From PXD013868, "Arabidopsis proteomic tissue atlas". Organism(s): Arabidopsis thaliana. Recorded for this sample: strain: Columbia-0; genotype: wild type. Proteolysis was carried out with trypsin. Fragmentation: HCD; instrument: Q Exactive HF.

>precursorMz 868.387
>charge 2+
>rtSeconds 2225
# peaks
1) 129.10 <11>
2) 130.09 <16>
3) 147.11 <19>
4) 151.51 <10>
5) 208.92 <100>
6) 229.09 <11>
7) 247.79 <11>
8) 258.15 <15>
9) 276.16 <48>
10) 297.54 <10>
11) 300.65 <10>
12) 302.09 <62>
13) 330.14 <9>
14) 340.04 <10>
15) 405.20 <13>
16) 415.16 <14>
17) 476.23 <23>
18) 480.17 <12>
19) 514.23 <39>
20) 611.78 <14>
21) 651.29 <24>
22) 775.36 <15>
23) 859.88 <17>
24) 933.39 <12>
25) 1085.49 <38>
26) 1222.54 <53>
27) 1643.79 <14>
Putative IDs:
- GENNVHNNAFYAEEK (high)
Monoisotopic mass: 1734.7598 Da; Share of listed intensity explained: 61%; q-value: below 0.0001; Observed mass: 1734.759 Da; Stretches of unproven order: G1-E2, N7-Y11
Marked peaks: 129.10 y1-H2O | 130.09 y1-NH3 | 147.11 y1 | 229.09 int. NN | 258.15 y2-H2O | 276.16 y2 | 405.20 y3 | 415.16 b4 | 476.23 y4 | 514.23 b5 | 611.78 y10²⁺ | 651.29 b6 | 775.36 y13²⁺ | 859.88 precursor-NH3²⁺ | 933.39 b9-NH3 | 1085.49 y9 | 1222.54 y10